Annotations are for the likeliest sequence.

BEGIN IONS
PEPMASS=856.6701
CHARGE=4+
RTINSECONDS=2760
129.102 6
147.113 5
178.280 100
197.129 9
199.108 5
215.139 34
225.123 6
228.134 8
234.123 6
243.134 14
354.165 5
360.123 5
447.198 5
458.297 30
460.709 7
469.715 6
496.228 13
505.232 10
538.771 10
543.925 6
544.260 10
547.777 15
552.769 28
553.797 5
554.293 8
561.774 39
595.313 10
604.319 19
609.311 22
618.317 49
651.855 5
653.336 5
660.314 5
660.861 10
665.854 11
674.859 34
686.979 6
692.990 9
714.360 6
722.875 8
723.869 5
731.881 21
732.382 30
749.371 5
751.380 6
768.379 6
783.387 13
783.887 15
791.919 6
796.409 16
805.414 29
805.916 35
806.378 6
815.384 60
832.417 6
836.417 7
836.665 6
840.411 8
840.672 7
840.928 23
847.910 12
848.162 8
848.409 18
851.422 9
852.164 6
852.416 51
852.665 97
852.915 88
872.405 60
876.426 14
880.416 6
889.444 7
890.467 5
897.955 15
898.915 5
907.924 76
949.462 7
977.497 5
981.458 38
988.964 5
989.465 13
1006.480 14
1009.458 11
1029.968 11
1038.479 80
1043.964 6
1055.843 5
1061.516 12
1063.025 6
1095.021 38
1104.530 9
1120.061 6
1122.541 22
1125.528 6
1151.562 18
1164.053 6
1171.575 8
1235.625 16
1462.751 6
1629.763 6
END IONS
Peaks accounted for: 129.102: y1-H2O; 147.113: y1; 199.108: internal PT; 215.139: a2; 225.123: b2-H2O; 228.134: internal LN; 243.134: b2; 354.165: b3-H2O; 360.123: internal PDM[+15.9949]; 447.198: internal NFAN; 458.297: y4; 460.709: b8-H2O²⁺; 469.715: b8²⁺; 496.228: b9-H2O²⁺; 505.232: b9²⁺; 543.925: y15³⁺; 544.260: y15³⁺ isotope; 552.769: b10-H2O²⁺; 561.774: b10²⁺; 609.311: b11-H2O²⁺; 618.317: b11²⁺; 665.854: b12-H2O²⁺; 674.859: b12²⁺; 722.875: b13-H2O²⁺; 731.881: b13²⁺; 732.382: b13²⁺ isotope; 783.387: y15-CH4SO²⁺; 783.887: y15-CH4SO²⁺ isotope; 796.409: b14-H2O²⁺; 805.414: b14²⁺; 805.916: b14²⁺ isotope; 815.384: y15²⁺; 832.417: b15-NH3²⁺; 840.411: y16-CH4SO²⁺; 840.672: prec-CH4SO⁴⁺; 840.928: b15²⁺; 852.164: prec-H2O⁴⁺; 852.416: prec-NH3⁴⁺; 852.665: prec-NH3⁴⁺ isotope; 852.915: prec-NH3⁴⁺ 2nd isotope; 872.405: y16²⁺; 889.444: b16-NH3²⁺; 890.467: y8; 897.955: b16²⁺; 898.915: y17-H2O²⁺; 907.924: y17²⁺; 949.462: y18-CH4SO²⁺; 977.497: y9; 981.458: y18²⁺; 989.465: b27³⁺; 1006.480: y19-CH4SO²⁺; 1009.458: b9; 1029.968: y19-NH3²⁺; 1038.479: y19²⁺; 1063.025: y20-CH4SO²⁺; 1095.021: y20²⁺; 1104.530: b10-H2O; 1122.541: b10; 1151.562: y21²⁺; 1171.575: y11; 1235.625: b11; 1462.751: b13; 1629.763: y15
Best candidate: EIEADKHDAIILNFANPDM[+15.9949]VGHSGM[+15.9949]VEPTIK
Conf.: high, 99%
Precursor error: +0.8 ppm | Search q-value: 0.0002 | Taxon: Bacillus subtilis | Order not fixed by the main ion series: E1-I2, E3-D8, P17-V20, G21-H22, G24-E27, P28-I30

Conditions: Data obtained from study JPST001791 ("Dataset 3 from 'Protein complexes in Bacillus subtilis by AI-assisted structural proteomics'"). Source species: Bacillus subtilis subsp. subtilis str. 168. The sample: strain: 168; material: cells, soluble proteome; treatment: in-cell crosslinking with DSSO; extract: crosslinked peptides enriched by cation exchange and size exclusion chromatography. Cleaved with trypsin. Instrument used: Orbitrap Fusion Lumos.